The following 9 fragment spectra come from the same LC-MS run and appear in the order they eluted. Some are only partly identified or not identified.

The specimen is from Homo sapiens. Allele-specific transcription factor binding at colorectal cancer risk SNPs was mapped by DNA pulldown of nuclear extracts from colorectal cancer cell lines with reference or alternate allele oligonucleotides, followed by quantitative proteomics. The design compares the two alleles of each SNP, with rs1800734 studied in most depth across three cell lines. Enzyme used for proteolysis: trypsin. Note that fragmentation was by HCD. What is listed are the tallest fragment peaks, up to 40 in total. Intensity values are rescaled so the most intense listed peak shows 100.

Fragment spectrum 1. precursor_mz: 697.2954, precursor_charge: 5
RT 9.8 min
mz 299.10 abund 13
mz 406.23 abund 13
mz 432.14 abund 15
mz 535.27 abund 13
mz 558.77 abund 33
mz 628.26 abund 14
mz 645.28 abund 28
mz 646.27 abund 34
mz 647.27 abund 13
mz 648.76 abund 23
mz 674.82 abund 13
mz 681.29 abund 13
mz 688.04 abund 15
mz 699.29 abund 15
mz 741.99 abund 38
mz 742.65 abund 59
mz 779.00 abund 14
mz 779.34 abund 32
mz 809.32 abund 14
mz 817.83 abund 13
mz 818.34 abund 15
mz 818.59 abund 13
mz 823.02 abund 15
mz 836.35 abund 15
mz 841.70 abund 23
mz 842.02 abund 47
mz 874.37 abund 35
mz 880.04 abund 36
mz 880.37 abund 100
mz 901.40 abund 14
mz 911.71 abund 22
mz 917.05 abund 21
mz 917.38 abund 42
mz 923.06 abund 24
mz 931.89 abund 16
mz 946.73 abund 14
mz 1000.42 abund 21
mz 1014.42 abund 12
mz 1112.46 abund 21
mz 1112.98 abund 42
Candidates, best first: {"TLNGGSDAQDGNQPQHN[Deamidated]GESNEDSKDNHEASTK": 0.80}
What each peak is: 406.23 = y4+ | 535.27 = y5+ | 558.77 = y10++ | 628.26 = b7-NH3+ | 645.28 = b7+ | 699.29 = b8-NH3+ | 823.02 = y22+++ | 842.02 = y23+++ | 874.37 = y16++ | 880.37 = y24+++ | 901.40 = y8+ | 923.06 = y25+++ | 931.89 = y17++ | 946.73 = y26+++ | 1000.42 = y18++ | 1112.46 = b12-H2O+ | 1112.98 = y20++

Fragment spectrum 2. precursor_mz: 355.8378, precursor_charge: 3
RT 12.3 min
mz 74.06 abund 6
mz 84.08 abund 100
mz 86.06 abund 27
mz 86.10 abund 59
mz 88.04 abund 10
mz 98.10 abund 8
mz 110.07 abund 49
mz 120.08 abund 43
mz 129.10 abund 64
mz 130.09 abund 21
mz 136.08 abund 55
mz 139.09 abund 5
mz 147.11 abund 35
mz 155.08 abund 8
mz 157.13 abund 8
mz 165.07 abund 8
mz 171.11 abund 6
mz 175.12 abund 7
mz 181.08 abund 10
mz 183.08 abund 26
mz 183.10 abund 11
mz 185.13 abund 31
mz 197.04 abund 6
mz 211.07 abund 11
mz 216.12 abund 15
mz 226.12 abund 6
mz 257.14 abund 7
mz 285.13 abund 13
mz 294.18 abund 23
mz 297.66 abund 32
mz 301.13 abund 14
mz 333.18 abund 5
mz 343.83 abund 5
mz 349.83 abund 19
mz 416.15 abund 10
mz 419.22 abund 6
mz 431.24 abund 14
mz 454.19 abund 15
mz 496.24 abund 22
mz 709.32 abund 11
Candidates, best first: {"[Acetyl]-ADKDYHFK": 0.99}
What each peak is: 74.06 = y1++ | 84.08 = imm. K-NH3 | 86.06 = a1+ | 88.04 = imm. D | 110.07 = imm. H | 120.08 = imm. F | 129.10 = y1-H2O+ | 130.09 = y1-NH3+ | 136.08 = imm. Y | 147.11 = y1+ | 211.07 = b2-H2O+ | 216.12 = y3++ | 257.14 = int. HF-CO | 285.13 = int. HF | 294.18 = y2+ | 297.66 = y4++ | 301.13 = int. YH | 349.83 = precursor-H2O+++ | 416.15 = int. DYH | 419.22 = y6++ | 431.24 = y3+ | 454.19 = b4-H2O+ | 709.32 = y5+

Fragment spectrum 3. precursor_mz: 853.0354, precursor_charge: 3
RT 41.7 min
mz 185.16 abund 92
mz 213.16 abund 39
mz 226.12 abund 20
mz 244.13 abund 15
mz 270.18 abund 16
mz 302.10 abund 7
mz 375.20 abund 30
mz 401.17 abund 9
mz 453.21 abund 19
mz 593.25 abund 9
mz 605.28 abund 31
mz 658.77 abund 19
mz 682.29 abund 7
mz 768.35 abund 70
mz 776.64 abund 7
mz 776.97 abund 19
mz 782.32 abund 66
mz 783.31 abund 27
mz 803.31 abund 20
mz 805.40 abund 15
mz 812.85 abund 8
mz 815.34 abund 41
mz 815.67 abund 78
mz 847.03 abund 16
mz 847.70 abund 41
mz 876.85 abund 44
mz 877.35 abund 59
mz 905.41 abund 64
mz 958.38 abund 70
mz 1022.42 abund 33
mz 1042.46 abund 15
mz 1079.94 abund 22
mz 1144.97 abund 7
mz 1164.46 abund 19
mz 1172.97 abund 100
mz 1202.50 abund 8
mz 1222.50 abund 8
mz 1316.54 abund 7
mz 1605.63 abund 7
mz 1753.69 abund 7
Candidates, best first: {"IVGEDKYFC[Carbamidomethyl]ENC[Carbamidomethyl]HHYTEAER": 0.99}
What each peak is: 185.16 = a2+ | 213.16 = b2+ | 244.13 = int. DK | 270.18 = b3+ | 302.10 = int. GED | 375.20 = y3+ | 401.17 = int. VGED | 453.21 = y7++ | 605.28 = y5+ | 658.77 = y10++ | 768.35 = y6+ | 782.32 = y18+++ | 803.31 = y12++ | 805.40 = b7+ | 847.03 = precursor-H2O+++ | 876.85 = y13++ | 877.35 = y13++ M+1 | 905.41 = y7+ | 958.38 = y14++ | 1022.42 = y15++ | 1042.46 = y8+ | 1079.94 = y16++ | 1164.46 = y18-NH3++ | 1172.97 = y18++ | 1202.50 = y9+ | 1222.50 = y19++ | 1316.54 = y10+ | 1605.63 = y12+

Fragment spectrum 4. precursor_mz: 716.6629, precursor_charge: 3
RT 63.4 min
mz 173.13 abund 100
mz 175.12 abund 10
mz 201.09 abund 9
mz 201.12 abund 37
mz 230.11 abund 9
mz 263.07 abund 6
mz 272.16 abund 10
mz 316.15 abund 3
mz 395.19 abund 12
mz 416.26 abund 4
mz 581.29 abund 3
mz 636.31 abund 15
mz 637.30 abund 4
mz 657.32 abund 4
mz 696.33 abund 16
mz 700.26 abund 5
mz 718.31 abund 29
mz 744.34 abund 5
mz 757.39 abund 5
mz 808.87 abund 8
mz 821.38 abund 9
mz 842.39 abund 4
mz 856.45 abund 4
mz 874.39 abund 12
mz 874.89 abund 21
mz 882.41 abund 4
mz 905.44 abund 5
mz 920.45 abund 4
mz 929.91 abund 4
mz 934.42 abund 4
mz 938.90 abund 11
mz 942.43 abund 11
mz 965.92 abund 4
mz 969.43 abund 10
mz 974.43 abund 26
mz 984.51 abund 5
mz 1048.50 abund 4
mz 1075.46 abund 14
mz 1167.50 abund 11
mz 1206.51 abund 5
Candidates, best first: {"SLAEMESSHQQVM[Oxidation]EELQR": 0.99}
What each peak is: 173.13 = a2+ | 175.12 = y1+ | 201.09 = int. AE | 201.12 = b2+ | 272.16 = b3+ | 416.26 = y3+ | 657.32 = y10++ | 744.34 = y12++ | 757.39 = y6-CH4SO+ | 808.87 = y13++ | 821.38 = y6+ | 842.39 = y14-CH4SO++ | 856.45 = y7-CH4SO+ | 874.39 = y14++ | 874.89 = y14++ M+1 | 920.45 = y7+ | 929.91 = y15-H2O++ | 938.90 = y15++ | 942.43 = y16-CH4SO++ | 965.92 = y16-NH3++ | 974.43 = y16++ | 984.51 = y8-CH4SO+ | 1048.50 = y8+

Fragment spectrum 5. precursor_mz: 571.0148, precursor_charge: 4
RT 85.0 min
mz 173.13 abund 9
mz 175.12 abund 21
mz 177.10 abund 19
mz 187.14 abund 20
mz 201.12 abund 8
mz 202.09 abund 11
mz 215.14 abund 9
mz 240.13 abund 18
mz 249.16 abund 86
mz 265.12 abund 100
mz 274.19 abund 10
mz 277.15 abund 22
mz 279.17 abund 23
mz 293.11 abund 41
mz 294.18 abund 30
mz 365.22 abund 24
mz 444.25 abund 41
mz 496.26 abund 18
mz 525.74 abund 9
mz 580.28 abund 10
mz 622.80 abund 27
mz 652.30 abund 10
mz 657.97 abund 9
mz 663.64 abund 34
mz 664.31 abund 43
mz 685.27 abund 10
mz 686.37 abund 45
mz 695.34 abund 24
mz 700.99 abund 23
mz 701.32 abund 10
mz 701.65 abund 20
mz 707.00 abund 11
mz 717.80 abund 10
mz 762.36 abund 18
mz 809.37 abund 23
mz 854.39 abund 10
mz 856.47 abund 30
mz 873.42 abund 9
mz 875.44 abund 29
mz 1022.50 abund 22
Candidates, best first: {"YENEKNN[Deamidated]GTAHFLEHMAFK": 0.80, "YENEKN[Deamidated]NGTAHFLEHMAFK": 0.15}
The fragments leave the site open.
What each peak is, taking the likeliest candidate: 265.12 = a2+ | 277.15 = y2-NH3+ | 293.11 = b2+ | 294.18 = y2+ | 365.22 = y3+ | 496.26 = y4+ | 580.28 = y9++ | 663.64 = y17+++ | 762.36 = y6+ | 809.37 = y14++ | 873.42 = y15++ | 875.44 = y7+ | 1022.50 = y8+

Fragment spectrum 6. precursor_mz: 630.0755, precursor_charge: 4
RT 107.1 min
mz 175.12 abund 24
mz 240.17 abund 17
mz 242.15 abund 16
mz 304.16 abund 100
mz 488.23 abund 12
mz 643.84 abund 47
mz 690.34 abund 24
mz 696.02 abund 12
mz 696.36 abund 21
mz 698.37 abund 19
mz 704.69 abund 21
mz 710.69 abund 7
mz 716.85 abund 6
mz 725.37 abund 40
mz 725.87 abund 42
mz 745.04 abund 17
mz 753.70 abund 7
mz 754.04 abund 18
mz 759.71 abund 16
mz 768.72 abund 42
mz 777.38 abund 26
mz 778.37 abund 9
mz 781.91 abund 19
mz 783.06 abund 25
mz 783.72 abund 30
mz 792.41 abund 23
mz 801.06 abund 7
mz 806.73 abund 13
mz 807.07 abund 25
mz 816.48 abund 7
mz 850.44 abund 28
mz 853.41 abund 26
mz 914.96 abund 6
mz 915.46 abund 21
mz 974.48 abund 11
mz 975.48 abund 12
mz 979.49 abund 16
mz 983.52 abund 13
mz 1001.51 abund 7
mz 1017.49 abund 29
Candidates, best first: {"[Carbamyl]-VAAFKEEHIYPTIIGTERDER": 0.99}
What each peak is: 175.12 = y1+ | 304.16 = y2+ | 643.84 = y11++ | 696.02 = y17+++ | 696.36 = y17+++ M+1 | 716.85 = y12-NH3++ | 725.37 = y12++ | 725.87 = y12++ M+1 | 745.04 = y18+++ | 768.72 = y19+++ | 781.91 = y13++ | 792.41 = y20+++ | 850.44 = y14++ | 914.96 = y15++ | 975.48 = y8+ | 979.49 = y16++

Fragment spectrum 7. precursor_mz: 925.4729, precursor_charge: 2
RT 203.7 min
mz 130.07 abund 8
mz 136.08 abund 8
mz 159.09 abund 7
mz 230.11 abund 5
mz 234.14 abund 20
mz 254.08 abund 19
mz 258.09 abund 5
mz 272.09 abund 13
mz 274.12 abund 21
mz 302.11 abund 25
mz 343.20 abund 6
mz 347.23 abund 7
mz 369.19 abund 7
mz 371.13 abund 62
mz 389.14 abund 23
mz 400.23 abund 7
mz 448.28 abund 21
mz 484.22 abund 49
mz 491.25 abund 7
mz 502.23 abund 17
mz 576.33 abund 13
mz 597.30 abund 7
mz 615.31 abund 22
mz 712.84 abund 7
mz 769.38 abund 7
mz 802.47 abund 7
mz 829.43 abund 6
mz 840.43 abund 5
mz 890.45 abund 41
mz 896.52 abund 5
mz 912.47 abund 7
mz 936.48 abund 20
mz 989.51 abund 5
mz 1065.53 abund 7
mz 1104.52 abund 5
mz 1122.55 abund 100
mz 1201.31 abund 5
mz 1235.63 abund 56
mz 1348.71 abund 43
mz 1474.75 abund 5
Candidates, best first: {"DWSILLGEC[Carbamidomethyl]SLQTISK": 0.99}
What each peak is: 159.09 = imm. W | 230.11 = int. QT | 234.14 = y2+ | 274.12 = a2+ | 302.11 = b2+ | 343.20 = int. LQT | 347.23 = y3+ | 371.13 = b3-H2O+ | 389.14 = b3+ | 448.28 = y4+ | 484.22 = b4-H2O+ | 502.23 = b4+ | 576.33 = y5+ | 615.31 = b5+ | 936.48 = y8+ | 1065.53 = y9+ | 1122.55 = y10+ | 1235.63 = y11+ | 1348.71 = y12+

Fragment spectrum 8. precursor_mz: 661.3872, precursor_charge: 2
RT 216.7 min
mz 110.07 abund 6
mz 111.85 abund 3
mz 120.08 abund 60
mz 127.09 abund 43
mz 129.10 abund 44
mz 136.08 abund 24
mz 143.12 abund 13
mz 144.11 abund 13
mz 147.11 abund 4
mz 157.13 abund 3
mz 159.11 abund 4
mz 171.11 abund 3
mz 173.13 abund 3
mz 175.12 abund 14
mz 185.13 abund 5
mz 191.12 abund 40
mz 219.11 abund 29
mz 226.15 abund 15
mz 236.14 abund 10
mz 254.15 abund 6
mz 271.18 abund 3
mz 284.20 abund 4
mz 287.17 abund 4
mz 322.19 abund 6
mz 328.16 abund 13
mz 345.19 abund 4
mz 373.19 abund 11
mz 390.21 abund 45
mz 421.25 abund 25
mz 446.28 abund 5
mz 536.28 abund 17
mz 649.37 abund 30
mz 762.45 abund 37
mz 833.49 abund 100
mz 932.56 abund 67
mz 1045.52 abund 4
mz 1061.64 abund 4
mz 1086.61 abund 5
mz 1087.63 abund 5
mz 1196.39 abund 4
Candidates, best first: {"[Carbamyl]-AFKVALLDVFR": 0.90, "AFK[Carbamyl]VALLDVFR": 0.10}
The fragments leave the site open.
What each peak is, taking the likeliest candidate: 120.08 = imm. F | 143.12 = int. VA-CO | 157.13 = int. AL-CO | 171.11 = int. VA | 175.12 = y1+ | 185.13 = int. AL | 284.20 = int. VAL | 322.19 = y2+ | 373.19 = b3-NH3+ | 390.21 = b3+ | 421.25 = y3+ | 446.28 = int. FKVA | 536.28 = y4+ | 649.37 = y5+ | 762.45 = y6+ | 833.49 = y7+ | 932.56 = y8+

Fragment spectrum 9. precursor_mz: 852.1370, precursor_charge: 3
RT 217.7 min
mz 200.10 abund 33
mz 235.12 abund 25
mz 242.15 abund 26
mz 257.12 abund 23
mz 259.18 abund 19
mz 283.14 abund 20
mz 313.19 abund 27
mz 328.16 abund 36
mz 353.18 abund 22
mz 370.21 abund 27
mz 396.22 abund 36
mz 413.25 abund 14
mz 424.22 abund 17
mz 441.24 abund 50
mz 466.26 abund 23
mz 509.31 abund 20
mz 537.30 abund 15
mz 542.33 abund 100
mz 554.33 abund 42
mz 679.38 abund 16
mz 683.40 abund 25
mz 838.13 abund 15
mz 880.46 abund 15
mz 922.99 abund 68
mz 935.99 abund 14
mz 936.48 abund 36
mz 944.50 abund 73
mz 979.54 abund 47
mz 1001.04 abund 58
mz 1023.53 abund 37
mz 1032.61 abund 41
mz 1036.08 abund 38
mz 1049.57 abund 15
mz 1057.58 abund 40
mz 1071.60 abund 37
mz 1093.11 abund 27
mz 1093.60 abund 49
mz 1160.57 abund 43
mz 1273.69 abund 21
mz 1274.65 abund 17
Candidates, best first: {"LGAQALLGAAK[Carbamyl]MLLHSEQHPGQLK": 0.99}
What each peak is: 200.10 = int. AQ | 235.12 = int. HP | 242.15 = b3+ | 257.12 = int. GAQ | 283.14 = int. PGQ | 313.19 = int. QAL | 328.16 = int. GAQA | 353.18 = b4-NH3+ | 370.21 = b4+ | 396.22 = int. PGQL | 413.25 = a5+ | 424.22 = b5-NH3+ | 441.24 = b5+ | 537.30 = b6-NH3+ | 542.33 = y5+ | 554.33 = b6+ | 679.38 = y6+ | 880.46 = y15++ | 935.99 = y17-NH3++ | 936.48 = y8+ | 944.50 = y17++ | 1001.04 = y18++ | 1023.53 = y9+ | 1057.58 = y19++ | 1093.11 = y20++ | 1093.60 = y20++ M+1 | 1160.57 = y10+ | 1273.69 = y11+